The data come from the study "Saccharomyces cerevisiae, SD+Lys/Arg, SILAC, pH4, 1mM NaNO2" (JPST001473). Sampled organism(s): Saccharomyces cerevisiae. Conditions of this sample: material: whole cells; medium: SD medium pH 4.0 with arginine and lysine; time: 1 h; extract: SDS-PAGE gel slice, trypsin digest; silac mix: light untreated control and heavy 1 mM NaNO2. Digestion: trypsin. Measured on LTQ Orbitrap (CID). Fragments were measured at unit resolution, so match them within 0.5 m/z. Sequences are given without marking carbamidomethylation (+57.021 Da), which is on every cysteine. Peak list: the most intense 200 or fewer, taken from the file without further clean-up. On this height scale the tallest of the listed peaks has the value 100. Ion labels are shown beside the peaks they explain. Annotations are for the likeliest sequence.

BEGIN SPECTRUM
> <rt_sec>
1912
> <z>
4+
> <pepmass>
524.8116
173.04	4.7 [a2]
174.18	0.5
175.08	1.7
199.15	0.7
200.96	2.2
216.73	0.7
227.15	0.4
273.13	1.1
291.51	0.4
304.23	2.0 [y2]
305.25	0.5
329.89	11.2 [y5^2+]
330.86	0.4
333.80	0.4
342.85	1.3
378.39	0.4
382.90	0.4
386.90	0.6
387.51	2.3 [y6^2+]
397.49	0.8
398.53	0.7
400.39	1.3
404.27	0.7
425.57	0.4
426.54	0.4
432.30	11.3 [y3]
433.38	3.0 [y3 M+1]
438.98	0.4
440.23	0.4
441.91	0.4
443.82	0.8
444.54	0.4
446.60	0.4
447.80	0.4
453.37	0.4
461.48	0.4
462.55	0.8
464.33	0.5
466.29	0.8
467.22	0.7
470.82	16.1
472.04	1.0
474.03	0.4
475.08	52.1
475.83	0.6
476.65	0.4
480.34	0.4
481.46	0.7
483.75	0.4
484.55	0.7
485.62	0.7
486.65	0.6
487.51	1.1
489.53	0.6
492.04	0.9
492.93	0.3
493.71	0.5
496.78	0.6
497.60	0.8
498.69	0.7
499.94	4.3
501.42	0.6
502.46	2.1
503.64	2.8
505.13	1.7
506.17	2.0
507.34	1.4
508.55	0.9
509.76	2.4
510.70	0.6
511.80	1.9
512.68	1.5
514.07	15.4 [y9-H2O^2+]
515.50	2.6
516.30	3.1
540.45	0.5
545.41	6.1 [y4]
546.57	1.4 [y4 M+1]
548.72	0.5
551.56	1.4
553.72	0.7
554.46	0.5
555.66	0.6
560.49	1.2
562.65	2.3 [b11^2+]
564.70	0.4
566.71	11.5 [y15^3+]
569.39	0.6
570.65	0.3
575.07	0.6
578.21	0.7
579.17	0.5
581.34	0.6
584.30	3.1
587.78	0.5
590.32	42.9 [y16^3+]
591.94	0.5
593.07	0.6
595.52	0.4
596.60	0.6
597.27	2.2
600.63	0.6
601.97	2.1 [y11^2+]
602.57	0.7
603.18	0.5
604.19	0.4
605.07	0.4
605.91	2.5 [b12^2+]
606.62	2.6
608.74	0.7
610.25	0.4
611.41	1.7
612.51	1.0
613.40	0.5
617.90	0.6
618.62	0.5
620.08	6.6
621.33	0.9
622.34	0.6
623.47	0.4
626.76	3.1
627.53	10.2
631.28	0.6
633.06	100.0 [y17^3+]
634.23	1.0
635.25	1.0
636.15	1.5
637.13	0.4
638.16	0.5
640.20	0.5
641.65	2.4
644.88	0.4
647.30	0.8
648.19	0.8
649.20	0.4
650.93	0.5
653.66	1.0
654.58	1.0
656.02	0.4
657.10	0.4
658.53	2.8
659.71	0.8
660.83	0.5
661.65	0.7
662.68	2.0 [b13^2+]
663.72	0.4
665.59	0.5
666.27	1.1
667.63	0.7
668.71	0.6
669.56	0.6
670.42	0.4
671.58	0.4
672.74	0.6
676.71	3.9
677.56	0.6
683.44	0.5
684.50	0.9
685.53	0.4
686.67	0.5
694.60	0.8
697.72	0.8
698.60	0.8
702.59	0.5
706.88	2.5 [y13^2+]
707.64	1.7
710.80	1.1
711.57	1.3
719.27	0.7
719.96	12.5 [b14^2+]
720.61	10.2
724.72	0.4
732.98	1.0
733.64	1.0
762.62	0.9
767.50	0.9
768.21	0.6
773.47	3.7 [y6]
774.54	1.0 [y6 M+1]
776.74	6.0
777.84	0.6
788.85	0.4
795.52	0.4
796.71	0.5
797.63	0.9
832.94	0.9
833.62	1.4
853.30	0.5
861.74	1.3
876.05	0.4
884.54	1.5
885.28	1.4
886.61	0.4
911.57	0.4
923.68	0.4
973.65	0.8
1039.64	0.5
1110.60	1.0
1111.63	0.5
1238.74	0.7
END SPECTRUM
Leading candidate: TVKAQRPITGASLDLIKER
Estimated probability: 99%
Modified residues: none; Calculated mass: 2095.2113 Da; Precursor mass error: +2.8 ppm; Matched intensity: 49%; Cleavages seen: 12 of 18; Order taken from the database: T1-V2, Q5-R6, P7-I8, T9-A11, E18-R19